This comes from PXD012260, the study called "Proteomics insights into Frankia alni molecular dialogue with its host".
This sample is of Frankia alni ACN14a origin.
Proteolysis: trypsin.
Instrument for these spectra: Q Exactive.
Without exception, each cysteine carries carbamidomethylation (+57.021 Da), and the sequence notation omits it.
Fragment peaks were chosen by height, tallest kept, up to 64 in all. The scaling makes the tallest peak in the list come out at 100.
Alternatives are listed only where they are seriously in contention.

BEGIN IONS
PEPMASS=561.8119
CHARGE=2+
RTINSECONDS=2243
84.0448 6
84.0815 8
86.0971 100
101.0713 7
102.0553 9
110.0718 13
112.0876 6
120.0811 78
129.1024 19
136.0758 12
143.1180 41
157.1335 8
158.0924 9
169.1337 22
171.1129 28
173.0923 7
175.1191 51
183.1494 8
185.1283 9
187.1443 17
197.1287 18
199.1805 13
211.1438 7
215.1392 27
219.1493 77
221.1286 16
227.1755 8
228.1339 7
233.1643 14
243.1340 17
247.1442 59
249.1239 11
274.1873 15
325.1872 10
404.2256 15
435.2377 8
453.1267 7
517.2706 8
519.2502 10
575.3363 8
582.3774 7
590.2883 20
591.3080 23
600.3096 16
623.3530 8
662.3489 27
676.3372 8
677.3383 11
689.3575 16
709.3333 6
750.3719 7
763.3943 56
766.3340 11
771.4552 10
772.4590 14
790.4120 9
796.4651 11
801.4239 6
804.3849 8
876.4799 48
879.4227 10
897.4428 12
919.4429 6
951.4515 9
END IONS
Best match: VFLTASTEVR
Posterior probability: 0.99
PTMs: none | Chemical formula: C50H83N13O16 | Theoretical neutral mass: 1121.6081 Da | Mass error: +1.0 ppm | Cleavages seen: 6 of 9 | Protein match: Cytidylate kinase (cmk, Q0RNI6) | Taxon: Frankia alni | Neutral mass: 1121.609 Da | Residues the ladder does not order: V1-F2, S6-E8
Ions assigned:
ion	m/z
imm(E-H2O)	84.0448
imm(L/I)	86.0971
imm(E)	102.0553
imm(R-NH3)	112.0876
imm(F)	120.0811
y1-NH3	158.0924
int(TA)	173.0923
y1	175.1191
int(LT-CO)	187.1443
int(LT-H2O)	197.1287
int(LT)	215.1392
a2	219.1493
b2	247.1442
y2	274.1873
y5	591.3080
y6	662.3489
y7	763.3943
y8	876.4799
Apparently also in the isolation window: LPVQVVKETVADSAAR (3+), giving b2 211.1438, y4 404.2256, y5 519.2502, y6 590.2883, y7 689.3575, y9 919.4429